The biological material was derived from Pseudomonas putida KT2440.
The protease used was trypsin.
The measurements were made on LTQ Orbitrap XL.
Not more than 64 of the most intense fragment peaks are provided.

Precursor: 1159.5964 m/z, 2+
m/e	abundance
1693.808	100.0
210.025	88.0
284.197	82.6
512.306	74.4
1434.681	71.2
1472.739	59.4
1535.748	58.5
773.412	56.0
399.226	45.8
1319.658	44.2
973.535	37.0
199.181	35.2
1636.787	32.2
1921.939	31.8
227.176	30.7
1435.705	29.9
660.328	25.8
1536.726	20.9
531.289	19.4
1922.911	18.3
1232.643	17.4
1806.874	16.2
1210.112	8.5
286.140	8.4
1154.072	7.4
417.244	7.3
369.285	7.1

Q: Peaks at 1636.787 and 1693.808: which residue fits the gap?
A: With a residue mass of 57.021, glycine (G) matches the gap of 57.021.

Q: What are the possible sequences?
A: IIGIDLGTTN[+0.9840]SC[+57.0215]VSILENGNVK, probability 0.99

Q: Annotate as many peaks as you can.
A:
* 417.244 = y4
* 531.289 = y5 +N
* 660.328 = y6 +E
* 773.412 = y7 +L
* 973.535 = y9 +SI
* 1232.643 = y11 +C[+57.0215]V
* 1319.658 = y12 +S
* 1434.681 = y13 +N[+0.9840]
* 1535.748 = y14 +T
* 1636.787 = y15 +T
* 1693.808 = y16 +G
* 1806.874 = y17 +L
* 1921.939 = y18 +D
* 227.176 = b2 +II
* 284.197 = b3 +G
* 512.306 = b5 +ID
* 199.181 = a2
* 286.140 = int. GID
* 399.226 = int. IGID

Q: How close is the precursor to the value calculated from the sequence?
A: The theoretical m/z is 1159.5990, which gives an error of -2.3 ppm.